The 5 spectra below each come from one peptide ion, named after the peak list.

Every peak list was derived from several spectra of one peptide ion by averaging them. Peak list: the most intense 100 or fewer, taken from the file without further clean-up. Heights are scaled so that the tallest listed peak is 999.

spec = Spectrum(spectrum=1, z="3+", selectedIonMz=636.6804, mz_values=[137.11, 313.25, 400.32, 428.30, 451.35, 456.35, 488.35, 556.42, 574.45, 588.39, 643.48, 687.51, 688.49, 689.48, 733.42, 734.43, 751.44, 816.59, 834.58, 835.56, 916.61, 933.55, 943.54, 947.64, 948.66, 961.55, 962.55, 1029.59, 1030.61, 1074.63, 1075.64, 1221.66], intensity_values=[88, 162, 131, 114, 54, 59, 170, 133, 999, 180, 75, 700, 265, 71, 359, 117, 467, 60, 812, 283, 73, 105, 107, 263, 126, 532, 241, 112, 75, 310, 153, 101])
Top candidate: VYTHSYPLLFLSPSGVK
Estimated probability: 0.90
Intensity explained: 84% | Residues the ladder does not order: V1-S5, P7-L8, S12-K17
Fragment matches:
y6-H2O	556.42
y6	574.45
b5	588.39
y7	687.51
y7 M+1	688.49
b6-H2O	733.42
b6-H2O M+1	734.43
b6	751.44
y8-H2O	816.59
y8	834.58
y8 M+1	835.56
a8	933.55
b8-H2O	943.54
y9	947.64
y9 M+1	948.66
b8	961.55
b8 M+1	962.55
b9	1074.63
b9 M+1	1075.64
b10	1221.66

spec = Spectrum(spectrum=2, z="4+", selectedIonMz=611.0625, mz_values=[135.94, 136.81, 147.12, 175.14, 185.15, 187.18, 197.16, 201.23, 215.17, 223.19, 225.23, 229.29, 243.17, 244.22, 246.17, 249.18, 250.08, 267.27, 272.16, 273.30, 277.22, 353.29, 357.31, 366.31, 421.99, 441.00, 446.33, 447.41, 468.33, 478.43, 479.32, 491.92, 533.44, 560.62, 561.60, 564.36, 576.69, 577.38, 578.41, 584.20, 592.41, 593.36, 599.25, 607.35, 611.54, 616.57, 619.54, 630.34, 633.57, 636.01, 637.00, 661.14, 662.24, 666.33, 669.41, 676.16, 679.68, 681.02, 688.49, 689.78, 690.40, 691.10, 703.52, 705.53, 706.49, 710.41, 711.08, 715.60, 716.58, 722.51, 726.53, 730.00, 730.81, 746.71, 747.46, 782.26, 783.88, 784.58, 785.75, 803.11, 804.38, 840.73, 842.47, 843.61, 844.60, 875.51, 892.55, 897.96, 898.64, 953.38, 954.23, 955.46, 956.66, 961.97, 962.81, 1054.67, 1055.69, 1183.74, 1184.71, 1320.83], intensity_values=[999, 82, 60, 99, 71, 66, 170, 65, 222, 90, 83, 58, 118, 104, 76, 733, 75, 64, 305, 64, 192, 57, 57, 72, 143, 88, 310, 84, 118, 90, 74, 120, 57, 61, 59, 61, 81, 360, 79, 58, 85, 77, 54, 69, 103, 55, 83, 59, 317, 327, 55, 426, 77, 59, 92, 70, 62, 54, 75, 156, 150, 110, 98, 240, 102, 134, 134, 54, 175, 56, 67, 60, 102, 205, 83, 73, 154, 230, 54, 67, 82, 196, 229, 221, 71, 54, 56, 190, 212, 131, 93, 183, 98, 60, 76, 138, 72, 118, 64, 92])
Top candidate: YLELQDLFVHEVLHQMPSSR
Estimated probability: 0.99
Intensity explained: 38% | Residues the ladder does not order: Y1-L2, E3-L4, P17-R20
Fragment matches:
y1 or y3++	175.14
a2	249.18
b2	277.22
y6++	353.29
y7++	421.99
y11+++	441.00
y4	446.33
y4 M+1	447.41
y8++	478.43
y5	577.38
y5 M+1	578.41
y10++	592.41
y11++	661.14
y6	705.53
y6 M+1	706.49
y12++	710.41
y13++	783.88
y14++	840.73
y7	842.47
b7	875.51
y15++	897.96
y8	955.46
y8 M+1	956.66
y16++	961.97
y9	1054.67
y9 M+1	1055.69
y10	1183.74
y10 M+1	1184.71
y11	1320.83

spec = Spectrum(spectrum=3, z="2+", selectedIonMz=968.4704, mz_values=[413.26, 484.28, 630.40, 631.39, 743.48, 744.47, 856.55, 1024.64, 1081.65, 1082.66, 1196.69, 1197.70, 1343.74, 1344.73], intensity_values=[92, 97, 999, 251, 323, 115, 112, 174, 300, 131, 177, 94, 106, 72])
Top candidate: YIDSNFDGPALLPEDAAK
Estimated probability: 0.90
Intensity explained: 94% | Residues the ladder does not order: Y1-N5, P9-A10, P13-K18
Fragment matches:
y6	630.40
y6 M+1	631.39
y7	743.48
y7 M+1	744.47
y8	856.55
y10	1024.64
y11	1081.65
y11 M+1	1082.66
y12	1196.69
y12 M+1	1197.70
y13	1343.74
y13 M+1	1344.73

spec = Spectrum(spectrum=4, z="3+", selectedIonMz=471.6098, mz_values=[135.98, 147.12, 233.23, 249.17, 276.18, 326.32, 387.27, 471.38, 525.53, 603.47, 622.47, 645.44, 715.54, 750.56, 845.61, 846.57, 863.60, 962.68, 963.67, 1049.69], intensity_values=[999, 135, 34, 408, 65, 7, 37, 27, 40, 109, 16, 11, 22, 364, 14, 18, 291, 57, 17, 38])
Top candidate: YLSSVLFQSIKK
Estimated probability: 0.99
Intensity explained: 91% | Residues the ladder does not order: Y1-S3, Q8-K11
Fragment matches:
Imm-Y	135.98
y1	147.12
a2	249.17
y9++	525.53
y5	603.47
b6-H2O	645.44
y6	750.56
y7	863.60
y8	962.68
y8 M+1	963.67
y9	1049.69

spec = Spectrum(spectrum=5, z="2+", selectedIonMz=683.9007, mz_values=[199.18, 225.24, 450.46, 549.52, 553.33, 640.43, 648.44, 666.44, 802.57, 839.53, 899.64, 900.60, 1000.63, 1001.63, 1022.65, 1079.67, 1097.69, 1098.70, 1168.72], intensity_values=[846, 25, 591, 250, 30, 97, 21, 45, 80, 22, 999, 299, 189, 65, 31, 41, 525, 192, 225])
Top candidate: VVAPTPEQITAIK
Estimated probability: 0.90
Intensity explained: 94% | Residues the ladder does not order: E7-K13
Fragment matches:
b2	199.18
y8++	450.46
y10++	549.52
a7	666.44
y7	802.57
y8	899.64
y8 M+1	900.60
y9	1000.63
y9 M+1	1001.63
y10	1097.69
y10 M+1	1098.70
y11	1168.72

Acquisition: Organism of origin: Zea mays. Peptide fragmentation: HCD. Fragment m/z values are accurate only to about 0.5.